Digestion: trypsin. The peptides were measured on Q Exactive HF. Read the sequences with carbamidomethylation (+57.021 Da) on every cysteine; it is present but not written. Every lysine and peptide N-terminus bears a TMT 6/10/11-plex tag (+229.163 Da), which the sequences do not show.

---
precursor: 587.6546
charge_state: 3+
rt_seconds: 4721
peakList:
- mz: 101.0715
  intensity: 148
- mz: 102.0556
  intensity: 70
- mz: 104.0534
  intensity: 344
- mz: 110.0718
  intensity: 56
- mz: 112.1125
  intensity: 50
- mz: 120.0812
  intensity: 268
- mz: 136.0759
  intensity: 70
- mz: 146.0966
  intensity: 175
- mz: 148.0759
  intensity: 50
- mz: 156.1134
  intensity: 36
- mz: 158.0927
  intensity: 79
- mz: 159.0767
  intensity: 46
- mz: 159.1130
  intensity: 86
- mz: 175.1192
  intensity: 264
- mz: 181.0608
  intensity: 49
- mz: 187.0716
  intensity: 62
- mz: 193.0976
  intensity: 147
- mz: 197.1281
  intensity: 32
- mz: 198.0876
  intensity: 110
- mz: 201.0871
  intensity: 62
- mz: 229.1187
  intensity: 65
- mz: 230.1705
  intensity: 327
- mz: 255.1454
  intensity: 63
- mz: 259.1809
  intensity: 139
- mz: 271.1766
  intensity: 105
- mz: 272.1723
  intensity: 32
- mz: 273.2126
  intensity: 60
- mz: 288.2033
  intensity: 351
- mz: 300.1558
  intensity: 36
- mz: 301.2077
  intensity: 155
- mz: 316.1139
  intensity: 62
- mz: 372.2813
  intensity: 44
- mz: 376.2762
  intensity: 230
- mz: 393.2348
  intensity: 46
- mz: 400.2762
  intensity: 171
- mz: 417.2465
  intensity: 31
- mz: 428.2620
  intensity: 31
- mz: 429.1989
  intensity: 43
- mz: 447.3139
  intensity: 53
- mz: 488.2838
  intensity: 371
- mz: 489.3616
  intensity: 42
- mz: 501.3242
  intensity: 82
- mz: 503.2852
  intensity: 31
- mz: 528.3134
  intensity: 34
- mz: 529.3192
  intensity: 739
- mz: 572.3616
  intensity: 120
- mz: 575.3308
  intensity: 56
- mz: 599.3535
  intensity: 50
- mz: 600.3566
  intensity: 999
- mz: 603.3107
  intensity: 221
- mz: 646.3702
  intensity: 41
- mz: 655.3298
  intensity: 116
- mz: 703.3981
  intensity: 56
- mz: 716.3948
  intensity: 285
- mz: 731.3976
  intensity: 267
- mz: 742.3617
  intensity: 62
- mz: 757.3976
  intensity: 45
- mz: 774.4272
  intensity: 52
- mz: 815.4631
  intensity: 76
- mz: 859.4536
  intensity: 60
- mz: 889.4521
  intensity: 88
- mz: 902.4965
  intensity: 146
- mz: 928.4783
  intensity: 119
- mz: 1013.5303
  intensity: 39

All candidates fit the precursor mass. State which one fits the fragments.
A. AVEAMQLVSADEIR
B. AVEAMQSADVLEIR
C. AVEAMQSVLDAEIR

Result: C, AVEAMQSVLDAEIR.

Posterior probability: 0.99
Labelled peaks:
- b4, 600.3566
- b3, 529.3192
- y4, 488.2838
- y2, 288.2033
- immonium M, 104.0534
- whole tag, 230.1705
- y6, 716.3948
- b5, 731.3976
- y1, 175.1192
- y5, 603.3107
- b2, 400.2762
- b1, 301.2077
- immonium Q, 101.0715
- y8, 902.4965
- a4, 572.3616
- b7-H2O, 928.4783
- y2-NH3, 271.1766
- a3, 501.3242
- y1-NH3, 158.0927
- y7, 815.4631
- immonium E, 102.0556
- VE internal, 229.1187
- EA internal, 201.0871
- DA internal, 187.0716
- DAE internal, 316.1139
- b6, 859.4536
- a1, 273.2126
- a5, 703.3981
- DA-CO internal, 159.0767
- a2, 372.2813
- LDAE internal, 429.1989
- y9-NH3, 1013.5303
- VEA internal, 300.1558
- y3, 417.2465